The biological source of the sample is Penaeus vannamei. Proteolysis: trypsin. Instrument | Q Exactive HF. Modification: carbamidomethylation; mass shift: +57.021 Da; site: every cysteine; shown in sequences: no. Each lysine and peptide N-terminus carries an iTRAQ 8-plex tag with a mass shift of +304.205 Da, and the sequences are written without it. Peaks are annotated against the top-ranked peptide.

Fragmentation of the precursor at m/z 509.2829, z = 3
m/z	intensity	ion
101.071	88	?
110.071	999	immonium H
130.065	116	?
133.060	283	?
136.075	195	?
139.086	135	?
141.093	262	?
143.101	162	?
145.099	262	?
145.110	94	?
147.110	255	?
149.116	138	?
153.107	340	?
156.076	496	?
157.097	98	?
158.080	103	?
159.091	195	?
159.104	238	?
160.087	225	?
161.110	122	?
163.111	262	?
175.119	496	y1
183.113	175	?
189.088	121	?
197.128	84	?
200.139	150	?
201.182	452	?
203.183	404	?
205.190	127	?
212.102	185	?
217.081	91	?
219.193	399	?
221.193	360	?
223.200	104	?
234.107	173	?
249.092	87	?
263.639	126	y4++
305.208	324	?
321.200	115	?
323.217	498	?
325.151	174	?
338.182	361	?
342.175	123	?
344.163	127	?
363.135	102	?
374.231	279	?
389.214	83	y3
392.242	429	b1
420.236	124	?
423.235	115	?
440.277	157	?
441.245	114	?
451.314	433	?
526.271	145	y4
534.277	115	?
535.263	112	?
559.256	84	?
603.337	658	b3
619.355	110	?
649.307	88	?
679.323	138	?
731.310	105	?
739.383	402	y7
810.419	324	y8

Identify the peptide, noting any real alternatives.
1. SPNIAGGVHVDR	0.99